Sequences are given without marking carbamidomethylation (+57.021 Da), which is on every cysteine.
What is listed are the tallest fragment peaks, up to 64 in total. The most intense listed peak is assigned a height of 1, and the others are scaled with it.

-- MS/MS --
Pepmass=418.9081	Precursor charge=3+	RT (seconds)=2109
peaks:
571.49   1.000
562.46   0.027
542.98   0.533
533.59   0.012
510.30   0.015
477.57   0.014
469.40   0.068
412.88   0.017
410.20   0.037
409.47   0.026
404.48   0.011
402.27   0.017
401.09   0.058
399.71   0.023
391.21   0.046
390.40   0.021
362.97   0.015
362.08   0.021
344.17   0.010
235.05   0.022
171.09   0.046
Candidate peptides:
1. IGFGKLETYVK - 99%
Molecular formula: C60H95N13O16
Matched intensity: 84%
Bonds covered: 3 of 10
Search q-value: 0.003
Order not fixed by the main ion series: G4-K11
Peak labels: 171.09 b2 | 391.21 y3-H2O | 469.40 y8 2+ | 542.98 y9 2+ | 562.46 y10-H2O 2+ | 571.49 y10 2+

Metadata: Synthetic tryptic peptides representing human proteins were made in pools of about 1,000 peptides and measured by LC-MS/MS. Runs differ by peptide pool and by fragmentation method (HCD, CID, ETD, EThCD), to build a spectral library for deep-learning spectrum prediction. The mass spectrometer used was Orbitrap Fusion ETD, with CID as the fragmentation method. Fragments were measured at unit resolution, so match them within 0.5 m/z. Material: synthetic peptides.